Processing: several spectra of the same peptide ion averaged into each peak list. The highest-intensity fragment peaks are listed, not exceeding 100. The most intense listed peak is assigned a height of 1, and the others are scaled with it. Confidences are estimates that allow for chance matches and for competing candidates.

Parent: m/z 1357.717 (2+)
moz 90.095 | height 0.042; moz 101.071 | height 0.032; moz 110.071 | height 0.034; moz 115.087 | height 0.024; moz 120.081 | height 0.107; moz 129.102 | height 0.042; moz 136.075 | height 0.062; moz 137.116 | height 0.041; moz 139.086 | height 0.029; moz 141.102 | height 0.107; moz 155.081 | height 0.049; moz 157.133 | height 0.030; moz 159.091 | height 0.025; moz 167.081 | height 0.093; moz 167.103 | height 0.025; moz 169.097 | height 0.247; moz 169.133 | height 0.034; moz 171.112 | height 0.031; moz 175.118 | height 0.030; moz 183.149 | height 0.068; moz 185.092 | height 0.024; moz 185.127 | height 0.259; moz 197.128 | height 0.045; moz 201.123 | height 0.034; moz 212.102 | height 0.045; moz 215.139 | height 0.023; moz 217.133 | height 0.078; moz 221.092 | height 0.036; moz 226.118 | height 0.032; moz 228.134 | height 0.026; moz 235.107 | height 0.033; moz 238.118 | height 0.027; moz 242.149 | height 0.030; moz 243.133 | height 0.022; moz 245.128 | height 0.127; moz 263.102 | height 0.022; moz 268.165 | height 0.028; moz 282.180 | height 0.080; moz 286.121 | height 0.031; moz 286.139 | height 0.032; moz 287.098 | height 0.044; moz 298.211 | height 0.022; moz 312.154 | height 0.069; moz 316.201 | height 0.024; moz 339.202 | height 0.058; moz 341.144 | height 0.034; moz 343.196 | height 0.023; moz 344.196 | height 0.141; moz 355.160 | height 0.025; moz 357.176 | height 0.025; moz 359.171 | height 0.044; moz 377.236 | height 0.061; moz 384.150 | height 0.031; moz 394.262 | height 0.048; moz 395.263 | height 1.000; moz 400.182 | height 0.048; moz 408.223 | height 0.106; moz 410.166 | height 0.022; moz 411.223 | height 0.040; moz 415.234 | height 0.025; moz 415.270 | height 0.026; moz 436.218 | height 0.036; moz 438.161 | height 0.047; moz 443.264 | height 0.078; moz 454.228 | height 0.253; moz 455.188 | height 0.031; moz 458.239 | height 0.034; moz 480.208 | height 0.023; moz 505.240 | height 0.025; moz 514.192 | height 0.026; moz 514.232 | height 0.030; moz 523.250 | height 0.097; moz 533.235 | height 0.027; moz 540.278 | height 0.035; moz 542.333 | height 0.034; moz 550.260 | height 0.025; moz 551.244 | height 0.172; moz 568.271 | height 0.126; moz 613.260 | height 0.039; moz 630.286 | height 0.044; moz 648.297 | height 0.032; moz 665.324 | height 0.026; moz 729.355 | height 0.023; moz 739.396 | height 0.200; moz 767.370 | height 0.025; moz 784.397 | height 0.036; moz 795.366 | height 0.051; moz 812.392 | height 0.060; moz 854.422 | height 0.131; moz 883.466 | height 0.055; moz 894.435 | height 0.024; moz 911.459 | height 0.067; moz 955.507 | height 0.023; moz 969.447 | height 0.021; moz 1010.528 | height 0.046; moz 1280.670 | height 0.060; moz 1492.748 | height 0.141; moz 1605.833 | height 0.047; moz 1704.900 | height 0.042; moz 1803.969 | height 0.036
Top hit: PAIGDNPFVVVLPDVVIDDASADPLR[Label:13C(6)15N(4)], firm
Modifications: a heavy SILAC label on R26
Source protein: UTP--glucose-1-phosphate uridylyltransferase (galF, P0AAB6)
Fragment annotation: 185.127 -> y1 | 298.211 -> y2 | 395.263 -> y3 | 739.396 -> y7 | 854.422 -> y8 | 969.447 -> y9 | 1280.670 -> y12 | 1492.748 -> y14 | 1605.833 -> y15 | 1704.900 -> y16 | 1803.969 -> y17 | 169.097 -> b2 | 282.180 -> b3 | 339.202 -> b4 | 454.228 -> b5 | 568.271 -> b6 | 665.324 -> b7 | 812.392 -> b8 | 911.459 -> b9 | 1010.528 -> b10 | 436.218 -> b5-H2O | 550.260 -> b6-H2O | 551.244 -> b6-NH3 | 648.297 -> b7-NH3 | 795.366 -> b8-NH3 | 894.435 -> b9-NH3 | 141.102 -> a2 | 540.278 -> a6 | 784.397 -> a8 | 883.466 -> a9 | 171.112 -> internal-IG | 212.102 -> internal-NP | 217.133 -> internal-PF-CO | 242.149 -> internal-AIG | 245.128 -> internal-PF | 286.139 -> internal-IGD | 287.098 -> internal-GDN | 312.154 -> internal-PDV | 344.196 -> internal-PFV | 357.176 -> internal-AIGD | 359.171 -> internal-NPF | 384.150 -> internal-GDNP | 400.182 -> internal-IGDN | 411.223 -> internal-PDVV | 443.264 -> internal-PFVV | 458.239 -> internal-NPFV | 542.333 -> internal-PFVVV | 120.081 -> imm(F)

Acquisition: Sample species: Escherichia coli. Fragmentation by HCD.